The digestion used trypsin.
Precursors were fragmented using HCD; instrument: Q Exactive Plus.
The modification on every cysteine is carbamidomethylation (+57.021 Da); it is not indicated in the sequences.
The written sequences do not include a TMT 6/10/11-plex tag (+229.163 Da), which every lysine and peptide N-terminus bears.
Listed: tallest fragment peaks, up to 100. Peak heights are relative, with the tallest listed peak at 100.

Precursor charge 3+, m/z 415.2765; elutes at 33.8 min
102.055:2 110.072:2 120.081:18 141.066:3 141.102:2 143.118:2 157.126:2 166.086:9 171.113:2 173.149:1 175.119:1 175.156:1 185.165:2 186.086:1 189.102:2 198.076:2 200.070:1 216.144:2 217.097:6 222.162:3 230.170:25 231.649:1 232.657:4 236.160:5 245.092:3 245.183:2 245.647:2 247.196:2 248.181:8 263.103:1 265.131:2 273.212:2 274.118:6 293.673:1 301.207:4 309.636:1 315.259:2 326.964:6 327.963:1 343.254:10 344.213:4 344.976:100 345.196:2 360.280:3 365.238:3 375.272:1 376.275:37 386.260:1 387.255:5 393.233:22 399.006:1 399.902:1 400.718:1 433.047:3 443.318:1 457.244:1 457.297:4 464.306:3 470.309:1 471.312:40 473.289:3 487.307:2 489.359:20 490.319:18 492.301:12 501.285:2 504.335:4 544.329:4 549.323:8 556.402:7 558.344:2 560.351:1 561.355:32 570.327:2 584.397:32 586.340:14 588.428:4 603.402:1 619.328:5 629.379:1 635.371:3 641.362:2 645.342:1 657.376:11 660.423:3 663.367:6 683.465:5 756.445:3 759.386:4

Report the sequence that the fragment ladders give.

The 3+ precursor ion, m/z 415.2765, has neutral mass 1242.808 Da.

y ladder from the C-terminus, baseline water + proton = 19.018:
y1 376.275: +357.257 = K(+229.16)
y2 490.319: +114.044 = N
y3 561.355: +71.036 = A
y4 660.423: +99.068 = V
Final y -> MH+: 583.39 = a stretch of undetermined residues

Start at 1.007 (a proton) and follow the b series from the N-terminus:
b1 343.254: +342.247 = L/I with the terminal +229.16
b2 471.312: +128.058 = Q
b3 584.397: +113.085 = L/I
b4 683.465: +99.068 = V
Last b ion to whole peptide (MH+, less water): 542.34 = a stretch of undetermined residues

LQIVANK, calculated mass 1242.807 Da, is the peptide that was matched. Caveat: nothing in these steps tells L from I.

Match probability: 99%
Assignments:
376.28  y1
490.32  y2
561.36  y3
660.42  y4
387.26  y5(2+)
343.25  b1
471.31  b2
584.40  b3
683.47  b4
473.29  y2-NH3
544.33  y3-NH3
315.26  a1
443.32  a2
556.40  a3
230.17  tag ion